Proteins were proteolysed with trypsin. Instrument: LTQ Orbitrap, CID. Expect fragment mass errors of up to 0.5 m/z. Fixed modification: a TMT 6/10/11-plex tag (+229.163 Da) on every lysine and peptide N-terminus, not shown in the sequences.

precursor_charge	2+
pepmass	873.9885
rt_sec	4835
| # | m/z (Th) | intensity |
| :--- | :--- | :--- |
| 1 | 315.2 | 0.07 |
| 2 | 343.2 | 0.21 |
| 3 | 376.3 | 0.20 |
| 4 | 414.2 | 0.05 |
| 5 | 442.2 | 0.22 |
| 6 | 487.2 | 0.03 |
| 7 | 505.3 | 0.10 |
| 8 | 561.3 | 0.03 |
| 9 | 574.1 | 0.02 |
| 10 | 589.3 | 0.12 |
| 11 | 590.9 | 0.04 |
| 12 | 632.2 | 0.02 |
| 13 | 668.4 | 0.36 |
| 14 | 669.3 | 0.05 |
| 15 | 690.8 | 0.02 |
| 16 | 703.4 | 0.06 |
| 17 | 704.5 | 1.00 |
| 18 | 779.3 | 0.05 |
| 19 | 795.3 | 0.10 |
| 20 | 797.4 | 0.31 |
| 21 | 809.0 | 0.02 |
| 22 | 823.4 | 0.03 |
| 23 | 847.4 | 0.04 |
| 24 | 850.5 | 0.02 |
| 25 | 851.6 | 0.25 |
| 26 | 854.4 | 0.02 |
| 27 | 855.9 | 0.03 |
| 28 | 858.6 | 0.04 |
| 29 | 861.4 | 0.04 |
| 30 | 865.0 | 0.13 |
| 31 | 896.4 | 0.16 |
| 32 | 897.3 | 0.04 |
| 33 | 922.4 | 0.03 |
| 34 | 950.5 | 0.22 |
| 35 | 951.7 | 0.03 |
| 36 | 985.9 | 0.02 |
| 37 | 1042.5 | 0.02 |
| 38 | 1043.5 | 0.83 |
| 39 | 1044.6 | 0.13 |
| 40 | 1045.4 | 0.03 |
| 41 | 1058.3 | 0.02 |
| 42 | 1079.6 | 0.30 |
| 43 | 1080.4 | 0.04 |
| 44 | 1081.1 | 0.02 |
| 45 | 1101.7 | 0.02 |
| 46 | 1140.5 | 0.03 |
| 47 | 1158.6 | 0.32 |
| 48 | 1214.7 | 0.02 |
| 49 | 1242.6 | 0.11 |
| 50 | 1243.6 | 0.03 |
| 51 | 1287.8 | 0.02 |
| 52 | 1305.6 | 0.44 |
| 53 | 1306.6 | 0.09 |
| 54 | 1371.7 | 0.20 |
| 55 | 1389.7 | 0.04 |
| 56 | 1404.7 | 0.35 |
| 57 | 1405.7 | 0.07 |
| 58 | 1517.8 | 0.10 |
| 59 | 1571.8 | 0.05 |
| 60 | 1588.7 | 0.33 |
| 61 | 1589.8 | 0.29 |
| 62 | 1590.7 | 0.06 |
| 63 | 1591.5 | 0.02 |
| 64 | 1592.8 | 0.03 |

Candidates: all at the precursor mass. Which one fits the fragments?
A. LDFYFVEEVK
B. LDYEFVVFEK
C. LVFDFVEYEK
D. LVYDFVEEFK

Answer: C

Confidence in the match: almost certain
Identified fragments: 315.2 -> a1; 343.2 -> b1; 376.3 -> y1; 414.2 -> a2; 442.2 -> b2; 505.3 -> y2; 561.3 -> a3; 589.3 -> b3; 668.4 -> y3; 669.3 -> y3 isotope; 704.5 -> b4; 779.3 -> y4-H2O; 797.4 -> y4; 823.4 -> a5; 851.6 -> b5; 865.0 -> prec-H2O++; 896.4 -> y5; 897.3 -> y5 isotope; 950.5 -> b6; 1043.5 -> y6; 1044.6 -> y6 isotope; 1079.6 -> b7; 1080.4 -> b7 isotope; 1140.5 -> y7-H2O; 1158.6 -> y7; 1214.7 -> a8; 1242.6 -> b8; 1243.6 -> b8 isotope; 1305.6 -> y8; 1306.6 -> y8 isotope; 1371.7 -> b9; 1404.7 -> y9; 1405.7 -> y9 isotope